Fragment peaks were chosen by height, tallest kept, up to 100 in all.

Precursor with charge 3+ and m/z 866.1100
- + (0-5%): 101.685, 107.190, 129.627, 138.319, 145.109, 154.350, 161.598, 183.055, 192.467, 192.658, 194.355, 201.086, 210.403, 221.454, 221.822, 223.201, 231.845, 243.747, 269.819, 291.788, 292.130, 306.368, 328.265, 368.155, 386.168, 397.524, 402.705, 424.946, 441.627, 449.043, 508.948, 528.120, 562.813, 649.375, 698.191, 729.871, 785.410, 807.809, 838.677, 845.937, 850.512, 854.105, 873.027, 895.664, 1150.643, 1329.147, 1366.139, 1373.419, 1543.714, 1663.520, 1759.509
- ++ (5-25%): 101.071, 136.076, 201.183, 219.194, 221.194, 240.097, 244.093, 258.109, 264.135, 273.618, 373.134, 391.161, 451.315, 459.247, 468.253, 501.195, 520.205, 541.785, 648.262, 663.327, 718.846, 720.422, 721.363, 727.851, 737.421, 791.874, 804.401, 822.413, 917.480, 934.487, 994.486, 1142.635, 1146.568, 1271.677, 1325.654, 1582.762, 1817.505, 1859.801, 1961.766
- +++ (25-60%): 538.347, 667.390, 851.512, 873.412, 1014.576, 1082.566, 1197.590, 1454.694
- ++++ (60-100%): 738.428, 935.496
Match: [iTRAQ8plex]-ADTETIFDQEQYIAESK[iTRAQ8plex] - almost certain
Chemical formula: C100[13C]14H178N26[15N]2O40
Calculated monoisotopic mass: 2595.3166 Da
Error: -3.2 ppm
Intensity explained: 64%
Cleavages seen: 13 of 16
Residues whose order the peaks leave open: A1-E4
Assigned peaks: immonium Q = 101.071 | immonium Y = 136.076 | int. AE = 201.086 | int. QE-H2O = 240.097 | int. DQ = 244.093 | int. QE = 258.109 | int. QY-CO = 264.135 | int. QY = 292.130 | int. QEQ-H2O = 368.155 | int. DQE = 373.134 | int. QEQ = 386.168 | int. FDQ = 391.161 | y1 = 451.315 | int. DQEQ = 501.195 | int. FDQE = 520.205 | y2 = 538.347 | y7-H2O++ = 562.813 | y3-H2O = 649.375 | y3 = 667.390 | y4-H2O = 720.422 | b4 = 721.363 | y4 = 738.428 | b5-H2O = 804.401 | b5 = 822.413 | y5 = 851.512 | b6-H2O = 917.480 | b6 = 935.496 | y14-NH3++ = 994.486 | y6 = 1014.576 | b7 = 1082.566 | y7 = 1142.635 | b8 = 1197.590 | y8 = 1271.677 | b9 = 1325.654 | b10 = 1454.694 | b11 = 1582.762

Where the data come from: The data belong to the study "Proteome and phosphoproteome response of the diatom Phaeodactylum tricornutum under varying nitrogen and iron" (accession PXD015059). In terms of species, the sample is from Phaeodactylum tricornutum. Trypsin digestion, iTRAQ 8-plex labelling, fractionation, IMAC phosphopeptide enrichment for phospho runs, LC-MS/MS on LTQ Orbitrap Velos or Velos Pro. Experimental condition: material: cells; fraction: fraction 1. Instrument = LTQ Orbitrap Velos.